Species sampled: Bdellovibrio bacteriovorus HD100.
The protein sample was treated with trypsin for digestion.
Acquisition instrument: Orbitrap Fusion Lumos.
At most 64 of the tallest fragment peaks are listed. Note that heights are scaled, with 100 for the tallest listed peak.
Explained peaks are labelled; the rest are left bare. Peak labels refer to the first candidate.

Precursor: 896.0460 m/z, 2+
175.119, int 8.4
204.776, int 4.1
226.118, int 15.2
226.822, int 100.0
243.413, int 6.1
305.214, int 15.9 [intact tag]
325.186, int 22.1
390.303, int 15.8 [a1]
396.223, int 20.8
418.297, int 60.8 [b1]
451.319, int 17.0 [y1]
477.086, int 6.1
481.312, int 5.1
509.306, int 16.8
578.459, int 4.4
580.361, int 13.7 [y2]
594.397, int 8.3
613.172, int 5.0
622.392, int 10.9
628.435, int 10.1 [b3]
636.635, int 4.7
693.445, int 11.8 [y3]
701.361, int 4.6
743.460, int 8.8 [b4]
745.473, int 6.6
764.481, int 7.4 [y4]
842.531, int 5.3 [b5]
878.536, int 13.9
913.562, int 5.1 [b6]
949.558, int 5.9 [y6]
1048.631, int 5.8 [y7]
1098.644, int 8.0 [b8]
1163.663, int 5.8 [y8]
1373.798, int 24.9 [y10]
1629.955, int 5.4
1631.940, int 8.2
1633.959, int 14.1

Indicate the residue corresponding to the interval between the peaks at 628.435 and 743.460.
Spacing 115.025 -> aspartate (D), residue mass 115.027.

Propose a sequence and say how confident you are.
- (+304.21)-LPLDVANAIEK(+304.21)	near certain, 99%

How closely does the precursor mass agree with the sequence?
With a calculated m/z of 896.0472, the error comes to -1.4 ppm.

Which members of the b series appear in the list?
b1, b3, b4, b5, b6 and b8.